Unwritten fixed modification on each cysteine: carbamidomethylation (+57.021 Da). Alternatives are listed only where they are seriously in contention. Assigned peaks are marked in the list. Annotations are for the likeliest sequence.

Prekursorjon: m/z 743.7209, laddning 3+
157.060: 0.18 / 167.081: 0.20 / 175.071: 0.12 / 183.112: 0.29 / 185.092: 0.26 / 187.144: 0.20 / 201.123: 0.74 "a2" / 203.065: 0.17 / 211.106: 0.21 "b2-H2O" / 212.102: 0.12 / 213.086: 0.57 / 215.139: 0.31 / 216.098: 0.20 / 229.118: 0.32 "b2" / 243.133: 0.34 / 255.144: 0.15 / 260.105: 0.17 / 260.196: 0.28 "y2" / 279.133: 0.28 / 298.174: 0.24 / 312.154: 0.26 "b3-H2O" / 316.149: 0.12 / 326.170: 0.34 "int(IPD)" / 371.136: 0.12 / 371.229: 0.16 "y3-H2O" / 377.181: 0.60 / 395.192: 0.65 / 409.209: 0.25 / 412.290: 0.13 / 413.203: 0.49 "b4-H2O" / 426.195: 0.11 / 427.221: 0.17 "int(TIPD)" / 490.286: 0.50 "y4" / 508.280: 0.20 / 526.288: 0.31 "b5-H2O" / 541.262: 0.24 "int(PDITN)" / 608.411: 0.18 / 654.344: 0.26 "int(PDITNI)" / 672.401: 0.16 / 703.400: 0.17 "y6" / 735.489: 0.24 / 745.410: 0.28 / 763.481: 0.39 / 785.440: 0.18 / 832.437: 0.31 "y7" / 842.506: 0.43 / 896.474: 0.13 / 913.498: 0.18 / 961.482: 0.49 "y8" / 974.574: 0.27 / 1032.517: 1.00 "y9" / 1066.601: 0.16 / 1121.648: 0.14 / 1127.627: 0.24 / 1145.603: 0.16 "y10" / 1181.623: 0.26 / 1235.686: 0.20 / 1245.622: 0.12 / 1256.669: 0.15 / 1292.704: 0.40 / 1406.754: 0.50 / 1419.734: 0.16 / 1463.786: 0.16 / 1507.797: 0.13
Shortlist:
1. EVTTIPDITNIAEENVTEIK, probable
Mods: none | Chemical formula: C96H161N23O37 | Theoretical neutral mass: 2228.1424 Da | Precursor mass error: -0.7 ppm | Share of listed intensity explained: 37% | Bonds covered: 8 of 19 | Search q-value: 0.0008 | From protein: Calcium-binding and spermatid-specific protein 1 (Cabs1, Q8C633) | Protein's organism: Mus musculus

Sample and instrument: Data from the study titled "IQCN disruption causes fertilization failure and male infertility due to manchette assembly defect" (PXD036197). Species: Mus musculus. The sample: strain: C57BL/6J; material: testis; time: 8 weeks of age; extract: calmodulin immunoprecipitation eluate. The proteins underwent trypsin digestion. Data acquired on Q Exactive HF. These are deconvoluted peaks, so an ion of higher charge, the precursor included, can appear at its 1+ m/z.